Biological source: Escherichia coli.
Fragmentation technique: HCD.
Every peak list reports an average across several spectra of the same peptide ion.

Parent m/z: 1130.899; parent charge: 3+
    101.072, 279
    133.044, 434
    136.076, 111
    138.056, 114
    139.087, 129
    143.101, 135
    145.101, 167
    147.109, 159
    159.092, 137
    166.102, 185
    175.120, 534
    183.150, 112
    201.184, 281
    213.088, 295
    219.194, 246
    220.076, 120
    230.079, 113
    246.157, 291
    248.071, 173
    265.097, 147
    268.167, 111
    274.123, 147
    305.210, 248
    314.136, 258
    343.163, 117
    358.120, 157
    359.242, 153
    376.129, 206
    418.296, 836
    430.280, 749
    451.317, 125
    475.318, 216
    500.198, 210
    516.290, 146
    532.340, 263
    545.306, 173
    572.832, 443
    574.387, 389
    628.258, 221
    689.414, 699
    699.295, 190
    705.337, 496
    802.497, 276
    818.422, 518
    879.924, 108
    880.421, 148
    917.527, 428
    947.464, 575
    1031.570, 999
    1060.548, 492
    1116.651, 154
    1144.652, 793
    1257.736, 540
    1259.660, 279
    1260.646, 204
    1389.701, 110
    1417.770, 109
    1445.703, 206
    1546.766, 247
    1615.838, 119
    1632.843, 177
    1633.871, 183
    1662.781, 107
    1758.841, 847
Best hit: [iTRAQ8plex]-LGVDIDNLLC[Carbamidomethyl]SQPDTGEQALEIC[Carbamidomethyl]DALAR - 99%
Theoretical neutral mass: 3389.6750 Da
Bond coverage: 23 of 27
Annotated peaks:
  1031.57 b7
  1758.84 y16
  418.30 b1
  1144.65 b8
  430.28 y4
  689.41 b4
  947.46 y8
  1257.74 b9
  175.12 y1
  818.42 y7
  705.34 y6
  1060.55 y9
  133.04 C(cam) immonium
  917.53 b6
  574.39 b3
  213.09 int PD
  246.16 y2
  101.07 Q immonium
  1259.66 y11
  802.50 b5
  314.14 int PDT
  305.21 cleaved tag
  1546.77 y14
  628.26 int PDTGEQ
  475.32 b2
  500.20 int PDTGE
  1445.70 y13
  376.13 int C[Carbamidomethyl]SQ
  1260.65 y11 13C
  1633.87 b12 13C
  1632.84 b12
  545.31 y5
  248.07 int C[Carbamidomethyl]S
  358.12 int C[Carbamidomethyl]SQ-H2O
  1116.65 a8
  359.24 y3
  880.42 y16++ 13C
  274.12 int LC[Carbamidomethyl]
  220.08 int C[Carbamidomethyl]S-CO
  1615.84 b12-NH3
  343.16 int IDN
  230.08 int DN
  1417.77 b10
  879.92 y16++